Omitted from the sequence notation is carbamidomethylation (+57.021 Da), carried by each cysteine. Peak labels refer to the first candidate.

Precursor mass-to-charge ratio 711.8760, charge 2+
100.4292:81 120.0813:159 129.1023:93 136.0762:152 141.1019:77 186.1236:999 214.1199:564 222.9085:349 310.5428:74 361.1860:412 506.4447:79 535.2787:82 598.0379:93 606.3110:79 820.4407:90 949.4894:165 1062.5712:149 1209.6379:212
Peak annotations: y5 at 535.2787, y6 at 606.3110, y8 at 820.4407, y9 at 949.4894, y10 at 1062.5712, y11 at 1209.6379, b2 at 214.1199, b3 at 361.1860, y1-H2O at 129.1023, a2 at 186.1236, Imm-F at 120.0813
Peptide matches:
1) NVFIEITATDATK | confident
PTMs: none
Calculated mass: 1421.7402 Da
Intensity explained: 77%
Bond coverage: 6 of 12
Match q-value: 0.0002
Protein's organism: Verticillium dahliae
Order not fixed by the main ion series: N1-V2, I6-T7, T9-K13

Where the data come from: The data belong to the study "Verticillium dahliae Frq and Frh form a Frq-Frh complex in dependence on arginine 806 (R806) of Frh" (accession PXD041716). Species: Verticillium dahliae JR2. Recorded for this sample: strain: JR2; material: mycelium; medium: simulated xylem medium; time: 2 days; extract: GFP pull-down eluate. For digestion, trypsin was used. Measurements were performed with Q Exactive HF as the instrument. These are deconvoluted peaks, so an ion of higher charge, the precursor included, can appear at its 1+ m/z.